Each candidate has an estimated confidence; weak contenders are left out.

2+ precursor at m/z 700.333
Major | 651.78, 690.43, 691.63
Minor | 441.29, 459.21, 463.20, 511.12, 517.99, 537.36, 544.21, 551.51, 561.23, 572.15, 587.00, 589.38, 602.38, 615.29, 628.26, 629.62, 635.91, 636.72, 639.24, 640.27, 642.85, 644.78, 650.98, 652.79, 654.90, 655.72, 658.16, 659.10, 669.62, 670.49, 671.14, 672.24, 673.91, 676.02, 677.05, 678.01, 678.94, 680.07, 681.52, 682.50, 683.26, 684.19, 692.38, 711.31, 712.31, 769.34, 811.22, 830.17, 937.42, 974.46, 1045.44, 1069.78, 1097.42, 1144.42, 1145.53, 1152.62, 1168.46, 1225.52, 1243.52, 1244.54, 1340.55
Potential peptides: {"RVVAYSTC[Carbamidomethyl]C[Carbamidomethyl]AGR": "strong"}
Calculated monoisotopic mass: 1398.6496 Da; Explained intensity: 7%; Bond coverage: 5 of 11; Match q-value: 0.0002; Species: Chlamydomonas reinhardtii
Ion assignments: y4 463.20, y10 1144.42, y11 1243.52, b5 589.38, b9 1097.42, b5-NH3 572.15, a5 561.23, y10 13C 1145.53, y11 13C 1244.54

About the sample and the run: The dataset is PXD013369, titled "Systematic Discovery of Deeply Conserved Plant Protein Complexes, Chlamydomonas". Sample source (organism): Chlamydomonas reinhardtii. Sample conditions: run type: fraction series; strain: UTEX 2337 (cell wall-less); material: whole cells; extract: nuclear extract (CelLytic PN kit); method: size exclusion fractionation (BioSep-SEC-s4000), Orbitrap Fusion; fraction: 14. Peptides were produced with trypsin as the protease. Expect fragment mass errors of up to 0.5 m/z.